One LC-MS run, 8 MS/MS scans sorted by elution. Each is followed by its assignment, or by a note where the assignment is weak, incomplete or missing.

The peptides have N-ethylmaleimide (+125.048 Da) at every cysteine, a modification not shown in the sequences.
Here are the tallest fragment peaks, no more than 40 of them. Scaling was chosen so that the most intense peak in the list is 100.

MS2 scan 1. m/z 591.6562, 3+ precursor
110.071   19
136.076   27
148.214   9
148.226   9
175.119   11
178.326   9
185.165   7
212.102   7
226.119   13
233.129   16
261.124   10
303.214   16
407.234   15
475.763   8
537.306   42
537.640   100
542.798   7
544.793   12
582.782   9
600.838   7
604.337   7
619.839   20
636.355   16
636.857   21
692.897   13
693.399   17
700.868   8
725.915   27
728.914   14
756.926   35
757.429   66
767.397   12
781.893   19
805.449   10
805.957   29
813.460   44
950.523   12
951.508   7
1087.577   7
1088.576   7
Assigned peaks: none made
Putative IDs: not identified
Precursor neutral mass: 1771.947 Da

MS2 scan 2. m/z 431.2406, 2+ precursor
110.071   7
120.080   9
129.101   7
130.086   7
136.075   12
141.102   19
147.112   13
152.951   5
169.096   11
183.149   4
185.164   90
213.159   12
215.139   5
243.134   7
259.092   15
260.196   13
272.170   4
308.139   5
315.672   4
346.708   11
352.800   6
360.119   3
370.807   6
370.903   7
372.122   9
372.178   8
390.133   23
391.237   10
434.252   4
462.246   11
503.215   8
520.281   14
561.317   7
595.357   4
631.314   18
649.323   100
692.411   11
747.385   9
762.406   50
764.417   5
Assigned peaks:
147.112 y1
260.196 y2
391.237 y3
520.281 y4
649.323 y5
762.406 y6
213.159 b2
129.101 y1-H2O
130.086 y1-NH3
631.314 y5-H2O
185.164 a2
215.139 internal-IE-CO
243.134 internal-IE
259.092 internal-EE
372.122 internal-EEM-H2O
372.178 internal-IEE
390.133 internal-EEM
503.215 internal-IEEM
Putative IDs:
1. VIEEMIK - confident, 98%
Modifications: none | Theoretical neutral mass: 860.4677 Da | Precursor neutral mass: 860.467 Da | Stretches of unproven order: none

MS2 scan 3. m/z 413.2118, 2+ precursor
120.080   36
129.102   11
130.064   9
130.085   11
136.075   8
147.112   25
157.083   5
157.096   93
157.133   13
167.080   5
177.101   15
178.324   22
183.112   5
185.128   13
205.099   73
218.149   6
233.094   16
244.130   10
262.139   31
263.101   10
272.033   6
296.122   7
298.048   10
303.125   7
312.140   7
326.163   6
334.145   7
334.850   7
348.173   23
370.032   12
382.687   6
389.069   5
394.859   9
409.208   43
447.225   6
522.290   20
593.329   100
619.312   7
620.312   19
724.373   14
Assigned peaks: none made
Putative IDs: no peptide assigned
Precursor neutral mass: 824.409 Da

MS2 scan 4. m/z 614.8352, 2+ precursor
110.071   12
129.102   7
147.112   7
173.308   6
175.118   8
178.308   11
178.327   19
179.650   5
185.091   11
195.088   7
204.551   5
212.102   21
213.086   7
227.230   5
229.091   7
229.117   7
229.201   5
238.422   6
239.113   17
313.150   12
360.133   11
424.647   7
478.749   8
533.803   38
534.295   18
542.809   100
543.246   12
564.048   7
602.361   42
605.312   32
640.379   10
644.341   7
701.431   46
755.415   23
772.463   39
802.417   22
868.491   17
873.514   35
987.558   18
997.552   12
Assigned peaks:
175.118 y1
602.361 y5
701.431 y6
772.463 y7
873.514 y8
987.558 y9
542.809 y10++
533.803 y10-H2O++
534.295 y10-NH3++
185.091 internal-SP
212.102 internal-PN
313.150 internal-PNT
Putative IDs:
1. GSPNTAVSLNLR - confident, 99%
Modifications: none | Theoretical neutral mass: 1227.6571 Da | Precursor neutral mass: 1227.656 Da | Stretches of unproven order: G1-S2, S8-L11

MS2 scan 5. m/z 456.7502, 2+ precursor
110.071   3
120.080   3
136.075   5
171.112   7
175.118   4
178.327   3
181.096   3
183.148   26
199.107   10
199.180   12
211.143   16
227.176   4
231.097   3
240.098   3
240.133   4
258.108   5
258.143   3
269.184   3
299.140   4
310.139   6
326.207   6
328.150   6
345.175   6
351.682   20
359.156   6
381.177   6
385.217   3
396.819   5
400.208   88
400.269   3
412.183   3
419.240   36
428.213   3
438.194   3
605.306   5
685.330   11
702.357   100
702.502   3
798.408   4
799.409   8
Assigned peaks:
175.118 y1
419.240 y3
605.306 y5
702.357 y6
351.682 y6++
799.409 y7
400.208 y7++
211.143 b2
685.330 y6-NH3
183.148 a2
381.177 internal-PPAD
120.080 imm. F
Putative IDs:
1. LPPADPFR - probable, 90%
Modifications: none | Theoretical neutral mass: 911.4865 Da | Precursor neutral mass: 911.486 Da | Stretches of unproven order: A4-D5, P6-F7

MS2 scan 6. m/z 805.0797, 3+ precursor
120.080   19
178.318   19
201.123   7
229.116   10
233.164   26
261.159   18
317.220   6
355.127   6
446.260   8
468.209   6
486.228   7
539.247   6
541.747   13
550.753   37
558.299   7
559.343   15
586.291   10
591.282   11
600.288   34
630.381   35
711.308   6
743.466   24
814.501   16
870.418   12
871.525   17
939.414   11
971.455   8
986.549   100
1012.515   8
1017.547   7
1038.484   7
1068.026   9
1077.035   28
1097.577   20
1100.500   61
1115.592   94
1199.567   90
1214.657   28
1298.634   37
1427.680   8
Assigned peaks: none made
Putative IDs: no confident match
Precursor neutral mass: 2412.217 Da

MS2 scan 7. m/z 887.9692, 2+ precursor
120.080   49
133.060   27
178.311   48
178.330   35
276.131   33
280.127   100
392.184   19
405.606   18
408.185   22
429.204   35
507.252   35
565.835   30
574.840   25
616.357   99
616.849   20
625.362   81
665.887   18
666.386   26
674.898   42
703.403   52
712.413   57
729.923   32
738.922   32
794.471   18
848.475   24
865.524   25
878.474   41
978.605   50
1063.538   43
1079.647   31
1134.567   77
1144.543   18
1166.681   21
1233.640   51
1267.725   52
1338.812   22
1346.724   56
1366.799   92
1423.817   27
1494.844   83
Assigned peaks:
1063.538 y11
1134.567 y12
1233.640 y13
1346.724 y14
429.204 b5
276.131 internal-FGA
120.080 imm. F
Putative IDs:
1. AGSNVIVAGTALFGASDPK - possible, 60%
Precursor neutral mass: 1773.924 Da

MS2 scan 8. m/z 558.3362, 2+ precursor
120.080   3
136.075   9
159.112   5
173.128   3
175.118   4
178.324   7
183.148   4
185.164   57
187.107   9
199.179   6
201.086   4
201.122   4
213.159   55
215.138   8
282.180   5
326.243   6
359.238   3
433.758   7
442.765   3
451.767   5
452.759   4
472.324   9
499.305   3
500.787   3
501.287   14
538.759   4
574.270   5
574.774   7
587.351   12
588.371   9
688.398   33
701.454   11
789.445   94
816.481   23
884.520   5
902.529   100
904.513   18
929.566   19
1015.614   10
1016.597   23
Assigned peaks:
588.371 y5
701.454 y6
816.481 y7
929.566 y8
1016.597 y9
187.107 b2
282.180 b3-H2O
159.112 a2
Putative IDs:
1. VSLDLINTLK - probable, 95%
Modifications: none | Theoretical neutral mass: 1114.6598 Da | From protein: RNA helicase (FGENESH: predicted gene_2.433, A0A0K3C944) | Taxon: Rhodotorula toruloides | Precursor neutral mass: 1114.658 Da | Stretches of unproven order: I6-K10

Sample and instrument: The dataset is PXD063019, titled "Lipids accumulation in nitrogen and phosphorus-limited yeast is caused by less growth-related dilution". Organisms in this study: Yarrowia lipolytica and Rhodotorula toruloides. The protease used was trypsin. Precursor fragmentation: HCD.